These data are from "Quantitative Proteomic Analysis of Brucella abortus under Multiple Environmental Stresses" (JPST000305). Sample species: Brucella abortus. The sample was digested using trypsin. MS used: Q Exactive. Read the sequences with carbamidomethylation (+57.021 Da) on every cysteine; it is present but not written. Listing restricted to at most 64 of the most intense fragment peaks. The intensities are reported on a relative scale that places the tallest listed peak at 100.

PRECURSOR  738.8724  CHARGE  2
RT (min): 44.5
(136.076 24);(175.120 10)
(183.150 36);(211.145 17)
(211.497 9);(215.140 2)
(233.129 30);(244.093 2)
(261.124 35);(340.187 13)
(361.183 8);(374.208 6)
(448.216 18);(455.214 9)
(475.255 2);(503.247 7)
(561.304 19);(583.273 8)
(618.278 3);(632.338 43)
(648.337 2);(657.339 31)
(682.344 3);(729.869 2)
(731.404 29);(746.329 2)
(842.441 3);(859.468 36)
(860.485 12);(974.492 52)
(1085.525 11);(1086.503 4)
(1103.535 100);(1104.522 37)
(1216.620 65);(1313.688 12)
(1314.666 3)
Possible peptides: {"YPIEDQVALSGER": "secure"}
Formula: C64H101N17O23 | Monoisotopic mass: 1475.7256 Da | Intensity explained: 89% | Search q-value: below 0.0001 | Order not shown by the fragments: G11-E12
Ions assigned:
  1103.535 y10
  1216.620 y11
  974.492 y9
  632.338 y6
  183.150 internal PI-CO
  859.468 y8
  261.124 b2
  657.339 y12(2+)
  233.129 a2
  731.404 y7
  136.076 imm Y
  561.304 y5
  448.216 y4
  211.145 internal PI
  340.187 internal PIE
  1085.525 y10-H2O
  175.120 y1
  455.214 internal PIED
  361.183 y3
  583.273 internal PIEDQ
  503.247 b4
  374.208 b3
  1086.503 y10-NH3
  842.441 y8-NH3
  618.278 b5
  682.344 internal PIEDQV
  729.869 prec-H2O(2+)
  244.093 internal DQ
  475.255 a4
  648.337 y12-H2O(2+)